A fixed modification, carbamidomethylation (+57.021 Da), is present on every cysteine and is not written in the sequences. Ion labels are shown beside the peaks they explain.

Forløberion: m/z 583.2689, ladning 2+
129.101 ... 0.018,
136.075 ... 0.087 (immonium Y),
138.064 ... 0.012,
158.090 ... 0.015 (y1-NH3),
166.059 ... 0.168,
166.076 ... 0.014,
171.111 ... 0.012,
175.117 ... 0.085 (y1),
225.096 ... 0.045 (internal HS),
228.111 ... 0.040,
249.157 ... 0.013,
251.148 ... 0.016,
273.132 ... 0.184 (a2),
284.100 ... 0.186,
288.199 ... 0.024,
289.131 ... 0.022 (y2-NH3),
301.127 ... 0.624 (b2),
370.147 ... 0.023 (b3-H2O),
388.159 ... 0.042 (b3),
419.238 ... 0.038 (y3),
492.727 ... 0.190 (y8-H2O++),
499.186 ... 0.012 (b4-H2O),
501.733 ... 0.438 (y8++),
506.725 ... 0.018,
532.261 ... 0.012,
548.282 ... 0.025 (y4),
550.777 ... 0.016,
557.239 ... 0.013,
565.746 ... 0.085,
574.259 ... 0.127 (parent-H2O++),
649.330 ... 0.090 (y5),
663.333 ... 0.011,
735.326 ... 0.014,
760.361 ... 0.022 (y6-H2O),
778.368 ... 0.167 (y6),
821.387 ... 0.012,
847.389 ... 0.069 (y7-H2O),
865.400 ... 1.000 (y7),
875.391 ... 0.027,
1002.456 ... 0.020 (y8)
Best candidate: YHSETELMR
Estimated probability: 99%
Modifications: none | Theoretical neutral mass: 1164.5234 Da | Precursor error: -0.1 ppm | Share of listed intensity explained: 82% | Bonds covered: 7 of 8 | Precursor neutral mass: 1164.523 Da | Order not fixed by the main ion series: L7-M8

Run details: Proteolytic enzyme: trypsin. Instrument and fragmentation method: Orbitrap Exploris 480, HCD.